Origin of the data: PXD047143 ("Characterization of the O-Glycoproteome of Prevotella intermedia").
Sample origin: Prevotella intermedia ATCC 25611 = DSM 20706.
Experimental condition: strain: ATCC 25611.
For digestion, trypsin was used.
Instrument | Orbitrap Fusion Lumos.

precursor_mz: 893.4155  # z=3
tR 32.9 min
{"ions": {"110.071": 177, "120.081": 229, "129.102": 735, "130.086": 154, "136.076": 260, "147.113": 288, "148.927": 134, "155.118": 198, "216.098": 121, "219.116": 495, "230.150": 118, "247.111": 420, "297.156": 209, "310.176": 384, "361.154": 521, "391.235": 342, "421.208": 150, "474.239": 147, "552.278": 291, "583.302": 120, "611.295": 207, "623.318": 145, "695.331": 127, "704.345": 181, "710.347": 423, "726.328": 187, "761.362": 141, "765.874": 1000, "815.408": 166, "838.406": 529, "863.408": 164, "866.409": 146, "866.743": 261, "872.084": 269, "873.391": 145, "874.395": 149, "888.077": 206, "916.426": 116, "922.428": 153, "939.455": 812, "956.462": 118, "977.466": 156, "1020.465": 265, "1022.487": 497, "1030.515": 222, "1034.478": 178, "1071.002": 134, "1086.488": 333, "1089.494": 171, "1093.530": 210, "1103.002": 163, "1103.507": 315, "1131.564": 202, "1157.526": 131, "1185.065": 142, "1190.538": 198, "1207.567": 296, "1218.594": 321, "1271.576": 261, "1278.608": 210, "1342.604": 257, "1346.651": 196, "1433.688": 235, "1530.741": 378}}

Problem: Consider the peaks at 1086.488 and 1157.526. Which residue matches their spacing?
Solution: A difference of 71.038 is observed; it matches alanine (A), residue mass 71.037.

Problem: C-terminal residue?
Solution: Lysine, written K.

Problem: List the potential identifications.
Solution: M(ox)VNLHDFFSTKANAM(ox)TQSANQYK [firm]

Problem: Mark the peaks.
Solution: {"110.071": "immonium H", "120.081": "immonium F", "129.102": "y1-H2O+", "130.086": "y1-NH3+", "136.076": "immonium Y", "147.113": "y1+", "216.098": "int QS", "219.116": "a2+", "230.150": "int TK", "247.111": "b2+", "297.156": "b3-CH4SO+", "310.176": "y2+", "361.154": "b3+", "421.208": "y3-NH3+", "474.239": "b4+", "552.278": "y4+", "583.302": "a5+", "611.295": "b5+", "623.318": "y5+", "695.331": "b12-H2O++", "704.345": "b12++", "710.347": "y6+", "726.328": "b6+", "761.362": "b13++", "838.406": "y7+", "872.084": "p-CH4SO+++", "873.391": "b7+", "874.395": "b7+ M+1", "922.428": "y8-NH3+", "939.455": "y8+", "956.462": "b8-CH4SO+", "1020.465": "b8+", "1022.487": "y9-CH4SO+", "1034.478": "y18++", "1071.002": "y19-CH4SO++", "1086.488": "y9+", "1089.494": "b9-H2O+", "1093.530": "y10-CH4SO+", "1103.002": "y19++", "1103.507": "y19++ M+1", "1157.526": "y10+", "1190.538": "b10-H2O+", "1207.567": "y21-H2O++", "1271.576": "y11+", "1278.608": "y12-CH4SO+", "1342.604": "y12+"}

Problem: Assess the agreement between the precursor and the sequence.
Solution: From the calculated m/z, 893.4161, an error of -0.7 ppm follows.

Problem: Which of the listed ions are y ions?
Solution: y1, y2, y4, y5, y6, y7, y8, y9, y10, y11, y12, y18 and y19.

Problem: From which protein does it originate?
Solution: Outer membrane protein beta-barrel domain-containing protein (CUB97_03760, A0A2M8M8D1), residues 234 to 256.

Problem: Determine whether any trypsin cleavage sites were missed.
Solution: 1 found, after K11.